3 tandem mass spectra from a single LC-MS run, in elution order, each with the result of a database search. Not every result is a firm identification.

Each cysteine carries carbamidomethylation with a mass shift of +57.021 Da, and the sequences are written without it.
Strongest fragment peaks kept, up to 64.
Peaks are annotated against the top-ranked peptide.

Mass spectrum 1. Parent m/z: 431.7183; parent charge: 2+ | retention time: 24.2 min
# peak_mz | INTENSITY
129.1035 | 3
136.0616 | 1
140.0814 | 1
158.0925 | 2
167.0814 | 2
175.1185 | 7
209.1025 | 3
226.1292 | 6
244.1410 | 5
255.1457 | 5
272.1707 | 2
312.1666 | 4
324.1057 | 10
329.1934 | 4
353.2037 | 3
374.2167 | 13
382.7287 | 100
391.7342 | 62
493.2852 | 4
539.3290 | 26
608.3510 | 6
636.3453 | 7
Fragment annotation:
m/z 175.1185: y1
m/z 272.1707: y2
m/z 539.3290: y5
m/z 324.1057: b2
m/z 158.0925: y1-NH3
m/z 255.1457: y2-NH3
m/z 226.1292: b2-H3PO4
m/z 493.2852: b5-H3PO4
m/z 382.7287: p-H3PO4^2
Suggested sequence: S(ph)RPGIPR [0.60] / another sequence or form [0.40]
Observed mass: 861.422 Da

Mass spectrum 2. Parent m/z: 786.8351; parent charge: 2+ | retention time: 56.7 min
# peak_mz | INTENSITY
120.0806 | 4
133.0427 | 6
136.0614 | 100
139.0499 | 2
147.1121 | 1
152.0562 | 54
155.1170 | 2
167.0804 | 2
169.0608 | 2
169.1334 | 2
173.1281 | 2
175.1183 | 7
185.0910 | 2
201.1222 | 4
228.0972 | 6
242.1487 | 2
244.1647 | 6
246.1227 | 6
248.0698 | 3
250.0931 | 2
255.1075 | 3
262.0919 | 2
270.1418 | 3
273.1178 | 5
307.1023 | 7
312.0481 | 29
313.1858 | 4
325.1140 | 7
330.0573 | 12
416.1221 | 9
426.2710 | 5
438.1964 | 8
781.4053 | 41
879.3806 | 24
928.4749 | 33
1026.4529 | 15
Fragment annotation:
m/z 147.1121: y1
m/z 244.1647: y2
m/z 879.3806: y7
m/z 1026.4529: y8
m/z 313.1858: y3-H3PO4
m/z 426.2710: y4-H3PO4
m/z 781.4053: y7-H3PO4
m/z 928.4749: y8-H3PO4
m/z 169.0608: b2-H2O
m/z 416.1221: b4-H2O
m/z 120.0806: imm F
m/z 133.0427: imm C(cam)
Suggested sequence: EGSCIFPEELS(ph)PK [0.98]
PTMs: phosphorylation on S11
Calculated mass: 1571.6579 Da
Share of listed intensity explained: 36%
Observed mass: 1571.656 Da
Order not shown by the fragments: E1-I5, P7-S11

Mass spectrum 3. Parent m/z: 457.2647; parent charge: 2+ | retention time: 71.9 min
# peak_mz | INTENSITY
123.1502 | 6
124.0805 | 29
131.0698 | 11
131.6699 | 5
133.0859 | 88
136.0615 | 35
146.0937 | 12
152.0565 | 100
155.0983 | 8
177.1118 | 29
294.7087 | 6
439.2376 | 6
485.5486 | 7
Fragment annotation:
m/z 439.2376: b5
Suggested sequence: PAGGRAGSLK [0.45] / another sequence or form [0.55]
Observed mass: 912.515 Da

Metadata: The sample was sourced from Homo sapiens. Enzyme: trypsin. Acquisition instrument: Q Exactive Plus.